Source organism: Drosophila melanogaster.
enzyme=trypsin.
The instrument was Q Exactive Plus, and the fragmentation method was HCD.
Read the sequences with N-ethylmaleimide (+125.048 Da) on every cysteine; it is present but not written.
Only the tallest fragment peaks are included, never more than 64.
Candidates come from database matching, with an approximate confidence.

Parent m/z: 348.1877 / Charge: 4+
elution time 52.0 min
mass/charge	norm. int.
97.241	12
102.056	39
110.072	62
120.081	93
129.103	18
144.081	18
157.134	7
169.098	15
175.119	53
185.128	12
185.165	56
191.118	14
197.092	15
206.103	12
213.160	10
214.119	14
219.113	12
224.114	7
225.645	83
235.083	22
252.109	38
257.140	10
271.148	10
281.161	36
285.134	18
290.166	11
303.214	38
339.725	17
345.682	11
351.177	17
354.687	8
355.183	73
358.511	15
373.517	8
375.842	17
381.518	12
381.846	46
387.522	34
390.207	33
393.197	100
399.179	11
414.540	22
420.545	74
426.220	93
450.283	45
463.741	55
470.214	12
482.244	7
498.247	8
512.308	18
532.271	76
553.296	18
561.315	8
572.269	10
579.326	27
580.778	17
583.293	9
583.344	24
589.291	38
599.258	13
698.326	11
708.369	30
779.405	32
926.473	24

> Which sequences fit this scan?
{"LVNHFAEEFKR": "99%"}

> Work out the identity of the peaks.
- immonium E, 102.056
- immonium H, 110.072
- immonium F, 120.081
- y1, 175.119
- a2, 185.165
- internal-FA-CO, 191.118
- b2, 213.160
- internal-VN, 214.119
- internal-FA, 219.113
- internal-NH-CO, 224.114
- y3(2+), 225.645
- internal-NH, 252.109
- internal-HF-CO, 257.140
- y4-H2O(2+), 281.161
- internal-HF, 285.134
- y4(2+), 290.166
- y2, 303.214
- y5-H2O(2+), 345.682
- internal-VNH, 351.177
- y5(2+), 354.687
- y8(3+), 355.183
- y6(2+), 390.207
- y9(3+), 393.197
- internal-NHF, 399.179
- y10(3+), 426.220
- y3, 450.283
- y7(2+), 463.741
- internal-NHFA, 470.214
- internal-VNHF, 498.247
- y8(2+), 532.271
- y4-H2O, 561.315
- y4, 579.326
- y9-NH3(2+), 580.778
- y9(2+), 589.291
- y5, 708.369
- y6, 779.405
- y7, 926.473

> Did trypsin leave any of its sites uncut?
The number of missed sites is 1: after K10.

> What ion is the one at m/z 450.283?
Peak at m/z 450.283, assigned y3: the last 3 residues (FKR), charge 1+.

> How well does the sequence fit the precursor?
The calculated m/z comes out at 348.1873, for an error of +1.2 ppm.